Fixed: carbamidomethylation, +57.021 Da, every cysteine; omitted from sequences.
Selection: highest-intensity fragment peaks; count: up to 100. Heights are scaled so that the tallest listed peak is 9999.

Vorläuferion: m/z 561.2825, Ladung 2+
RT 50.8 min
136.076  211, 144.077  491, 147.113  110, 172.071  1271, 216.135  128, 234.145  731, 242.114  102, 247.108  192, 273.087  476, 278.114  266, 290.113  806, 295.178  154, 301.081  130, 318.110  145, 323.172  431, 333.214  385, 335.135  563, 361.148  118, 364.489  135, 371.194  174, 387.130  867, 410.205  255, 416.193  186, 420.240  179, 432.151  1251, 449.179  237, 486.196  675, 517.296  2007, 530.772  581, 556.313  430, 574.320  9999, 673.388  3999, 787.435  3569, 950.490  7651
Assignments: y(1) (147.113), y(2) (234.145), y(3) (333.214), y(4) (420.240), y(5) (517.296), y(6) (574.320), y(7) (673.388), y(8) (787.435), y(9) (950.490), b(1) (172.071), b(2) (335.135), b(3) (449.179), y(2)-H2O (216.135), y(6)-H2O (556.313), b(2)-NH3 (318.110), b(3)-NH3 (432.151), a(1) (144.077), int(GPS) (242.114), int(YN) (278.114), int(PSVS) (371.194), Imm-Y (136.076)
Top hit: [+43.0058]-QYNVGPSVSK
Match confidence: leaning, 75%
Also possible: something else [doubtful, 25%]
Measured neutral mass: 1120.550 Da

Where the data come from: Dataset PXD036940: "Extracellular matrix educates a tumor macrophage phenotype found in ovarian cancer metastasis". Sample: Homo sapiens. Sample details: clinical group: ovarian cancer metastasis; extract: ECM enrichment, urea solubilization, trypsin digest. The enzyme used for digestion was trypsin. Measurements were performed with Q Exactive as the instrument.